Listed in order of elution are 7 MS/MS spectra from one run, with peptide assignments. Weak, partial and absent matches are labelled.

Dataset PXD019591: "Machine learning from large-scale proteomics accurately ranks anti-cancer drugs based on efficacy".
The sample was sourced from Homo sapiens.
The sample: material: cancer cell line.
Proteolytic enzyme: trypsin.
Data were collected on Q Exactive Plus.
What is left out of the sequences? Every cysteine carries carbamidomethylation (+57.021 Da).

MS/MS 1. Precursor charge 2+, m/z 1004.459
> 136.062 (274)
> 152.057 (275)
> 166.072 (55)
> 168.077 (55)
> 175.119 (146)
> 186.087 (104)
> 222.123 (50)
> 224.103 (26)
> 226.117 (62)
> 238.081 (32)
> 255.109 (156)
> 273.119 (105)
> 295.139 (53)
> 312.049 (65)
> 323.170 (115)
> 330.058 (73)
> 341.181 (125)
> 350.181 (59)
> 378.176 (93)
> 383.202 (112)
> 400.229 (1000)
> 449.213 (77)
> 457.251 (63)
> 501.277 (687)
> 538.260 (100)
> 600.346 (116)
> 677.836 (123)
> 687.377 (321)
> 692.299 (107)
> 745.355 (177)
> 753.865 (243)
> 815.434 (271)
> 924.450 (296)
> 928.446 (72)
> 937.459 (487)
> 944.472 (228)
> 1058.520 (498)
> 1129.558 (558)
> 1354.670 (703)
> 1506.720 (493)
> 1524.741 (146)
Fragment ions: 175.119 -> y1 +R, 400.229 -> y3 +PQ, 501.277 -> y4 +T, 600.346 -> y5 +V, 687.377 -> y6 +S, 815.434 -> y7 +Q, 944.472 -> y8 +E, 1058.520 -> y9 +N, 1129.558 -> y10 +A, 1354.670 -> y12 +PQ, 677.836 -> y12^2, 186.087 -> b2 +QG, 273.119 -> b3 +S, 383.202 -> y3-NH3, 1524.741 -> y14-H3PO4, 168.077 -> b2-H2O, 255.109 -> b3-H2O, 226.117 -> PQ internal
Top hit: QGSITS[+79.9663]PQANEQSVTPQR
Probability correct: 80%
Alternative assignments: QGSIT[+79.9663]SPQANEQSVTPQR, probability 15%
From protein: Serine/arginine repetitive matrix protein 2 (SRRM2, Q9UQ35) | Species: Homo sapiens | Observed mass: 2006.903 Da

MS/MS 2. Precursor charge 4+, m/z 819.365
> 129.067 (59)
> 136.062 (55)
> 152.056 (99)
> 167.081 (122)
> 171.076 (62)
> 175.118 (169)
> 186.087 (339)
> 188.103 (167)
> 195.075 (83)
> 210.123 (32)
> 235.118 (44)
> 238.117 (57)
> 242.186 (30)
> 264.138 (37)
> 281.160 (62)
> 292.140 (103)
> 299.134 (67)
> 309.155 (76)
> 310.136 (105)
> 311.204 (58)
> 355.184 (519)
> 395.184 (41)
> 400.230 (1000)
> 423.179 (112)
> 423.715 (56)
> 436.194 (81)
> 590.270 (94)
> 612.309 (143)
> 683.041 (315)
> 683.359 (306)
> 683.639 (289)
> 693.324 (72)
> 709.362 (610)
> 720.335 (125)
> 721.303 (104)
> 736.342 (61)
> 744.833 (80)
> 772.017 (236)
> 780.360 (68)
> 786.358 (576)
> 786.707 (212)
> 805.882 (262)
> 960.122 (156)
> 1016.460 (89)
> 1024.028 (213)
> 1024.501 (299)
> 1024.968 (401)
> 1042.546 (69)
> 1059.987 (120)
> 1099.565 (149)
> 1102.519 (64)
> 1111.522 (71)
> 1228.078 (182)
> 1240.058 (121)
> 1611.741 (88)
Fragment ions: 175.118 -> y1 +R, 400.230 -> y3 +PQ, 612.309 -> y5 +PD, 709.362 -> y6 +P, 355.184 -> y6^2, 423.715 -> y7^2 +H, 1042.546 -> y9 +PV, 1099.565 -> y10 +G, 1059.987 -> y18^2, 744.833 -> y27^4, 171.076 -> b2 +[+42.0106]-AG, 299.134 -> b3 +Q, 590.270 -> b6 +PGH, 721.303 -> b7 +M, 1111.522 -> y21-H3PO4^2, 292.140 -> PGH internal, 423.179 -> PGHM internal, 436.194 -> PHGGS internal
Top hit: [+42.0106]-AGQPGHMPHGGSS[+79.9663]NNLCHTLGPVHPPDPQR
Probability correct: 40%
Alternative assignments: [+42.0106]-AGQPGHMPHGGS[+79.9663]SNNLCHTLGPVHPPDPQR, probability 25%; [+42.0106]-AGQPGHMPHGGSSNNLCHT[+79.9663]LGPVHPPDPQR, probability 25%
From protein: Serine/threonine-protein kinase Nek6 (NEK6, Q9HC98) | Species: Homo sapiens | Observed mass: 3273.431 Da

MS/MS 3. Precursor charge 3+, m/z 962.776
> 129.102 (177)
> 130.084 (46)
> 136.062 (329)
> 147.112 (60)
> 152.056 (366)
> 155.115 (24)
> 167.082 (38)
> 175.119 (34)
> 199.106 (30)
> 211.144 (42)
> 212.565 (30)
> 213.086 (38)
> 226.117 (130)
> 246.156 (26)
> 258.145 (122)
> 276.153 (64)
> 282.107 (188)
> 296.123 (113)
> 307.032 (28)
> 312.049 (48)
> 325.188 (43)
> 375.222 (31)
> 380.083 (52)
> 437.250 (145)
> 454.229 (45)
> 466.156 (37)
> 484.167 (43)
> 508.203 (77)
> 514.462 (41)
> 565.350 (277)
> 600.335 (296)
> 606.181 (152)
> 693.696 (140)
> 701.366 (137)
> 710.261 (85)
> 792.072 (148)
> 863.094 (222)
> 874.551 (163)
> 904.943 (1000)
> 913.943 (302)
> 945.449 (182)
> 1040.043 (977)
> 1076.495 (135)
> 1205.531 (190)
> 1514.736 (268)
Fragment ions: 147.112 -> y1 +K, 276.153 -> y2 +E, 375.222 -> y3 +V, 600.335 -> y5 +PQ, 945.449 -> y8 +DET, 1076.495 -> y9 +M, 1205.531 -> y10 +E, 1514.736 -> y13 +PLV, 1040.043 -> y18^2, 380.083 -> b3 +DS[+79.9663]P, 129.102 -> y1-H2O, 130.084 -> y1-NH3, 258.145 -> y2-H2O, 282.107 -> b3-H3PO4, 484.167 -> b5-H3PO4, 710.261 -> b7-H3PO4, 325.188 -> PQV internal, 437.250 -> PPNK internal, 454.229 -> PQVE internal
Top hit: DS[+79.9663]PDSPEPPNKKPLVEMDETPQVEK
Probability correct: 50%
Alternative assignments: DSPDS[+79.9663]PEPPNKKPLVEMDETPQVEK, probability 40%
From protein: Integrator complex subunit 13 (INTS13, Q9NVM9) | Species: Homo sapiens | Observed mass: 2885.306 Da

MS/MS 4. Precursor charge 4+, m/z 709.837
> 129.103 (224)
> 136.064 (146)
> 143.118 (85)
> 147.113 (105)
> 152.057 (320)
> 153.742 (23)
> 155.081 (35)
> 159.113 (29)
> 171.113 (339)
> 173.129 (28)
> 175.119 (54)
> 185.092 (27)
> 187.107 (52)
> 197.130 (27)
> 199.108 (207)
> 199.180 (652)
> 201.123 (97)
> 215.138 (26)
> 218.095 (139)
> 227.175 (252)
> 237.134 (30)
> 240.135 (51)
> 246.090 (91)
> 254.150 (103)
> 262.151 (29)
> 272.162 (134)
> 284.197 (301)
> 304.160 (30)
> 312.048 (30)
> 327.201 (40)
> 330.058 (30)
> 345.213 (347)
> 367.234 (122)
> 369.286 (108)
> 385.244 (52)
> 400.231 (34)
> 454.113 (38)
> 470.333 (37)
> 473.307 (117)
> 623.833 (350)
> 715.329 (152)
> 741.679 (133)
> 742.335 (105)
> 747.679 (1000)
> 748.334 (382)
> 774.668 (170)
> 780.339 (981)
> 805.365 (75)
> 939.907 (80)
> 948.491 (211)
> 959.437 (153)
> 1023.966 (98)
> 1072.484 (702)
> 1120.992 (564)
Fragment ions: 147.113 -> y1 +K, 345.213 -> y3 +PT, 473.307 -> y4 +K, 948.491 -> y9, 780.339 -> y22^3, 227.175 -> b2 +LL, 284.197 -> b3 +G, 129.103 -> y1-H2O, 327.201 -> y3-H2O, 959.437 -> y19-H3PO4^2, 1072.484 -> y21-H3PO4^2, 199.180 -> a2, 143.118 -> LG-CO internal, 171.113 -> LG internal, 197.130 -> LT-H2O internal, 199.108 -> TP internal, 215.138 -> LT internal, 254.150 -> GLT-H2O internal, 272.162 -> GLT internal, 385.244 -> LGLT internal
Top hit: LLGLTPPEGGAGDRS[+79.9663]EEEASSTEKPTK
Probability correct: 35%
Alternative assignments: LLGLTPPEGGAGDRSEEEASS[+79.9663]TEKPTK, probability 30%; LLGLTPPEGGAGDRSEEEASST[+79.9663]EKPTK, probability 15%; LLGLTPPEGGAGDRSEEEAS[+79.9663]STEKPTK, probability 5%
From protein: Nucleolar protein 12 (NOL12, Q9UGY1) | Species: Homo sapiens | Observed mass: 2835.319 Da

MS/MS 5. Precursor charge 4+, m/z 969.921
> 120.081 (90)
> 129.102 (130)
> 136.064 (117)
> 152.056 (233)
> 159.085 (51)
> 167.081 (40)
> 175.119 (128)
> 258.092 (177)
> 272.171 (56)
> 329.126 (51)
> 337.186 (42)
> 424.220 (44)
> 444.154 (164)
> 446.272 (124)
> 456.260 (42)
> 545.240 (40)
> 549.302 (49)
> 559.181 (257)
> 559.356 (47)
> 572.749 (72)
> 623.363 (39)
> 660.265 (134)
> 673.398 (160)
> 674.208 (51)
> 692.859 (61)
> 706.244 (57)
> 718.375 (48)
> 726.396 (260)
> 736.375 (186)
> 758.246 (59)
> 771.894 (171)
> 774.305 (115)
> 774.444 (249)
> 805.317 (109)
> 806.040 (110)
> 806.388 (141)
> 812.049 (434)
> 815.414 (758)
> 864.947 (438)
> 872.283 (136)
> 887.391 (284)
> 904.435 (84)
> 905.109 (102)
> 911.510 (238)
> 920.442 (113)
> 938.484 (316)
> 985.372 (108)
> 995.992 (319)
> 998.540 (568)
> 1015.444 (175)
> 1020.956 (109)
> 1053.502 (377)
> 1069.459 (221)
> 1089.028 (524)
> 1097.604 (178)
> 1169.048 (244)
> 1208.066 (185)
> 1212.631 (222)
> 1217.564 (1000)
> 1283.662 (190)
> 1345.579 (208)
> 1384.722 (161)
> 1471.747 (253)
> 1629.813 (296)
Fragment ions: 175.119 -> y1 +R, 446.272 -> y4 +GTI, 559.356 -> y5 +L, 673.398 -> y6 +N, 774.444 -> y7 +T, 911.510 -> y8 +H, 456.260 -> y8^2, 998.540 -> y9 +S, 1097.604 -> y10 +V, 549.302 -> y10^2, 1212.631 -> y11 +D, 1283.662 -> y12 +A, 1384.722 -> y13 +T, 692.859 -> y13^2, 1471.747 -> y14 +S, 736.375 -> y14^2, 771.894 -> y15^2 +A, 1629.813 -> y16 +S, 815.414 -> y16^2, 864.947 -> y17^2 +V, 938.484 -> y18^2 +F, 995.992 -> y19^2 +D, 1053.502 -> y20^2 +D, 1089.028 -> y21^2 +A, 1169.048 -> y22^2 +C, 1217.564 -> y23^2 +P, 812.049 -> y23^3, 758.246 -> b6, 872.283 -> b8 +GG, 985.372 -> b9 +L, 545.240 -> b5-H3PO4, 660.265 -> b6-H3PO4, 774.305 -> b8-H3PO4, 887.391 -> b9-H3PO4, 1015.444 -> b10-H3PO4, 572.749 -> b11-H3PO4^2, 1345.579 -> b13-H3PO4, 258.092 -> PC internal, 329.126 -> PCA internal, 444.154 -> PCAD internal, 559.181 -> PCADD internal, 120.081 -> Imm-F
Top hit: KS[+79.9663]MSEDGGLQESNPCADDFVSASTADVSHTNLGTIR
Probability correct: 50%
Alternative assignments: KSMS[+79.9663]EDGGLQESNPCADDFVSASTADVSHTNLGTIR, probability 45%
From protein: Late secretory pathway protein AVL9 homolog (AVL9, Q8NBF6) | Species: Homo sapiens | Observed mass: 3875.655 Da

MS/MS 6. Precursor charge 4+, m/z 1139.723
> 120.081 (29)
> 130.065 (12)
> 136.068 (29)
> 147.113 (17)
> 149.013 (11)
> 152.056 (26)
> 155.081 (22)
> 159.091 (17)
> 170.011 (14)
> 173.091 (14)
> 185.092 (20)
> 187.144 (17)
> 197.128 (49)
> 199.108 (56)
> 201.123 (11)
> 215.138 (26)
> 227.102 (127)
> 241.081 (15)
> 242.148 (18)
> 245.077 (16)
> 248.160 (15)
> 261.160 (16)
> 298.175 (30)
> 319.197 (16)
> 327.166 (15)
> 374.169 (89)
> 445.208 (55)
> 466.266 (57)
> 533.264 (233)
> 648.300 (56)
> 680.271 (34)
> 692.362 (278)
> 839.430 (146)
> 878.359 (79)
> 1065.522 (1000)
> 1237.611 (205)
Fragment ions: 147.113 -> y1 +K, 248.160 -> y2 +T, 319.197 -> y3 +A, 466.266 -> y4 +F, 692.362 -> y6 +PE, 839.430 -> y7 +F, 1065.522 -> y9 +PE, 533.264 -> y9^2, 1237.611 -> y11 +TA, 878.359 -> b8, 155.081 -> TA-H2O internal, 173.091 -> TA internal, 187.144 -> TL-CO internal, 197.128 -> TL-H2O internal, 199.108 -> PT internal, 215.138 -> TL internal, 227.102 -> PE internal, 242.148 -> IQ internal, 245.077 -> DE internal, 374.169 -> PEF internal, 445.208 -> APEF internal, 120.081 -> Imm-F, 159.091 -> Imm-W
Top hit: DDPPTHSQPDS[+79.9663]DDEAEEIQWSDDENTATLTAPEFPEFATK
Probability correct: 20%
Alternative assignments: DDPPTHSQPDSDDEAEEIQWS[+79.9663]DDENTATLTAPEFPEFATK, probability 20%; DDPPTHSQPDSDDEAEEIQWSDDENT[+79.9663]ATLTAPEFPEFATK, probability 10%; DDPPTHSQPDSDDEAEEIQWSDDENTAT[+79.9663]LTAPEFPEFATK, probability 5%
Observed mass: 4554.863 Da

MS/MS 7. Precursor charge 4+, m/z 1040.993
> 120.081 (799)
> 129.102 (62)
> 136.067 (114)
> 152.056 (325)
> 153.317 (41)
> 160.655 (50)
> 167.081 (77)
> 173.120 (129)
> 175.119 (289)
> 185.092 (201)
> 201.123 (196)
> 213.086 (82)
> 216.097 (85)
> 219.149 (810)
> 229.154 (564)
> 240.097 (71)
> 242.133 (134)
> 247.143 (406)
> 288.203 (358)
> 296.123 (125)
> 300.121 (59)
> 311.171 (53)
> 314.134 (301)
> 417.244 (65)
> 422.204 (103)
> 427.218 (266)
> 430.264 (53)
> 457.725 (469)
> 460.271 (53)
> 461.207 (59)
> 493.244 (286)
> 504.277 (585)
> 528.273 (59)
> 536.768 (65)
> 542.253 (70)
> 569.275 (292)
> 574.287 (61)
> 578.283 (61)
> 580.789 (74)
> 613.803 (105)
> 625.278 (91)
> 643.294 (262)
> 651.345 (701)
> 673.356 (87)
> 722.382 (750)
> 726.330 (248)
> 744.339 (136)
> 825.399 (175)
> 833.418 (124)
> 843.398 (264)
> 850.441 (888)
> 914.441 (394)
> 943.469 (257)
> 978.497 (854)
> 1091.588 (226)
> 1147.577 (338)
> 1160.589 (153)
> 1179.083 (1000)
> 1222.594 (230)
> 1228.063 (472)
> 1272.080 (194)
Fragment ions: 175.119 -> y1 +R, 288.203 -> y2 +L, 417.244 -> y3 +E, 504.277 -> y4 +S, 651.345 -> y5 +F, 722.382 -> y6 +A, 850.441 -> y7 +Q, 978.497 -> y8 +Q, 1091.588 -> y9 +L, 1272.080 -> y23^2, 247.143 -> b2 +VF, 673.356 -> b6, 1160.589 -> b11, 833.418 -> y7-NH3, 219.149 -> a2, 167.081 -> PS-H2O internal, 185.092 -> PS internal, 201.123 -> TV internal, 296.123 -> PSE-H2O internal, 314.134 -> PSE internal, 427.218 -> PSEI internal, 643.294 -> PSEITD internal, 120.081 -> Imm-F
Top hit: VFPSEITDTVAASTAQS[+79.9663]PGM[+15.9949]NLSHSASSLSLQQAFSELR
Probability correct: 40%
Alternative assignments: VFPSEITDTVAASTAQSPGM[+15.9949]NLSHSASSLS[+79.9663]LQQAFSELR, probability 10%; VFPSEITDTVAASTAQSPGM[+15.9949]NLSHSASS[+79.9663]LSLQQAFSELR, probability 10%; VFPSEITDTVAASTAQSPGM[+15.9949]NLSHS[+79.9663]ASSLSLQQAFSELR, probability 10%
Observed mass: 4159.943 Da